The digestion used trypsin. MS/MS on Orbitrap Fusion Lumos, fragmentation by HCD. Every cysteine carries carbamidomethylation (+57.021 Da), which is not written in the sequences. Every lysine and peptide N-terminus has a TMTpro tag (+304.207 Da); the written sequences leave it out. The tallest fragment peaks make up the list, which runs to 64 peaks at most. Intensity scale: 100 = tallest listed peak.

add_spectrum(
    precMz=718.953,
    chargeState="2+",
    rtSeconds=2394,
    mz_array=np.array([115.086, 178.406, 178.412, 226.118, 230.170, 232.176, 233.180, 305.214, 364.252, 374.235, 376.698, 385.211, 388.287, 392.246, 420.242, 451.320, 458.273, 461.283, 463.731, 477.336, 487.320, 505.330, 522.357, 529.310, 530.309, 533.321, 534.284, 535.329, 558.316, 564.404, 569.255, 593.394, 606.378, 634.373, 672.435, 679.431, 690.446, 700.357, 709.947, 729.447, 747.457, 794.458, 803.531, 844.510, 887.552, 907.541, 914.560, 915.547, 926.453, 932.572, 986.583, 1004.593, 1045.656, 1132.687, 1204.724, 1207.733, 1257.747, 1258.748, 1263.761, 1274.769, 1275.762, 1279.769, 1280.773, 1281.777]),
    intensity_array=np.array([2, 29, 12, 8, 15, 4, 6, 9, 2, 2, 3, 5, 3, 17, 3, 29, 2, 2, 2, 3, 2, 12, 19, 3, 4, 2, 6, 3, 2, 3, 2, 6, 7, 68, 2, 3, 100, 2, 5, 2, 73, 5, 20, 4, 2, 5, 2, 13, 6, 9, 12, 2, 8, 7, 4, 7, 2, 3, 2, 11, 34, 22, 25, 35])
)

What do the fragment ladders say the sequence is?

Precursor neutral mass is 1435.891 Da (m/z 718.953, charge state 2+).

Here is the y series, read from the C-terminus and starting from water plus a proton (19.018):
y1 451.320: +432.302 = K(+304.21)
y2 522.357: +71.037 = A
y3 593.394: +71.037 = A
y4 690.446: +97.052 = P
y5 803.531: +113.085 = L/I
y6 932.572: +129.041 = E
y7 1045.656: +113.084 = L/I
Last y ion to whole peptide (MH+): 391.24 = S with the terminal +304.21

b ladder, read from the N-terminal end, beginning with a proton (1.007):
b1 392.246: +391.239 = S with the terminal +304.21
b2 505.330: +113.084 = L/I
b3 634.373: +129.043 = E
b4 747.457: +113.084 = L/I
b5 844.510: +97.053 = P
b6 915.547: +71.037 = A
b7 986.583: +71.036 = A
MH+ - H2O - last b ion: 432.31 = K(+304.21)

The peptide that matches is SLELPAAK, with a calculated mass of 1435.890 Da. The steps do not tell L from I, so the letters chosen there are not shown by the ladders.

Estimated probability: 99%
Peak labels:
690.446,y4
747.457,b4
634.373,b3
451.320,y1
803.531,y5
522.357,y2
392.246,b1
915.547,b6
505.330,b2
986.583,b7
305.214,cleaved tag
932.572,y6
1045.656,y7
606.378,a3
593.394,y3
709.947,p-H2O++
844.510,b5
477.336,a2
364.252,a1
914.560,y6-H2O
887.552,a6
487.320,b2-H2O
672.435,y4-H2O
729.447,b4-H2O
458.273,y6-NH3++